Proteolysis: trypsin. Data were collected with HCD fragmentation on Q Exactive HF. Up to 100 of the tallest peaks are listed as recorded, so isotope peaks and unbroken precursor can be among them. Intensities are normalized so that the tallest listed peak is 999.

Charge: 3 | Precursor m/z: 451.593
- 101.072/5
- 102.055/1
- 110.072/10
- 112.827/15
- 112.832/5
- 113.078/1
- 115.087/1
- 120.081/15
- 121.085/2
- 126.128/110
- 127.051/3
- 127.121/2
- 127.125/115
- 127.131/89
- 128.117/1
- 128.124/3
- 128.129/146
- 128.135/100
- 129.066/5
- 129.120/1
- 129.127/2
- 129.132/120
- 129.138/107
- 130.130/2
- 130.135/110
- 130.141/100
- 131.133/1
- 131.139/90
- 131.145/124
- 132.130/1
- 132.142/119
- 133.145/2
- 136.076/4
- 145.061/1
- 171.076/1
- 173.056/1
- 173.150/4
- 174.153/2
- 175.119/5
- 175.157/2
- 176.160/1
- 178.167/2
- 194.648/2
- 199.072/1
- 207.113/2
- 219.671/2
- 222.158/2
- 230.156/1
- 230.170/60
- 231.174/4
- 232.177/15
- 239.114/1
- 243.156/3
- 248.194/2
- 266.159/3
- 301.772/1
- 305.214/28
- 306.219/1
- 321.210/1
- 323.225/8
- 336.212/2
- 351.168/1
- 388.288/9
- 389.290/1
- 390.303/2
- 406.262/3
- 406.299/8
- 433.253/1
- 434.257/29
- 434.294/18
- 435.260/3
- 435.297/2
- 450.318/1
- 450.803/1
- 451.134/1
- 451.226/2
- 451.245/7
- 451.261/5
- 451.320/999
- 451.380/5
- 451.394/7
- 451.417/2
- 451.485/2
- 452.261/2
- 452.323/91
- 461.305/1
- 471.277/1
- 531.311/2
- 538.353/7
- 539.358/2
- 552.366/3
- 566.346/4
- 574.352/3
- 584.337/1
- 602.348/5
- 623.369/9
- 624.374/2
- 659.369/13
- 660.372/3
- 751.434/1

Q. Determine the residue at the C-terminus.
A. It is lysine (K).

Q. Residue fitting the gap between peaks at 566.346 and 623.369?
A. Here the gap is 57.023, a match for glycine (G) with its residue mass of 57.021.

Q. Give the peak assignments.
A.
566.346 y2
623.369 y3
751.434 y5
434.257 b1
531.311 b2
602.348 b3
659.369 b4
434.294 y1-NH3
584.337 b3-H2O
406.262 a1
574.352 a3
102.055 imm E
305.214 whole tag
126.128 reporter ion
127.121 reporter ion
127.125 reporter ion
127.131 reporter ion
128.124 reporter ion
128.129 reporter ion
128.135 reporter ion
129.127 reporter ion
129.132 reporter ion
129.138 reporter ion
130.130 reporter ion
130.135 reporter ion
130.141 reporter ion
131.133 reporter ion
131.139 reporter ion
131.145 reporter ion
132.142 reporter ion
133.145 reporter ion
306.219 whole tag 13C
435.260 b1 13C
435.297 y1-NH3 13C
624.374 y3 13C
660.372 b4 13C

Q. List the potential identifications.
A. (tmtpro)-EPAGAGDK(tmtpro), 99%

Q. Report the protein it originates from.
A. Histone H2B.10 (At5g22880, Q9FFC0), residues 39 to 46.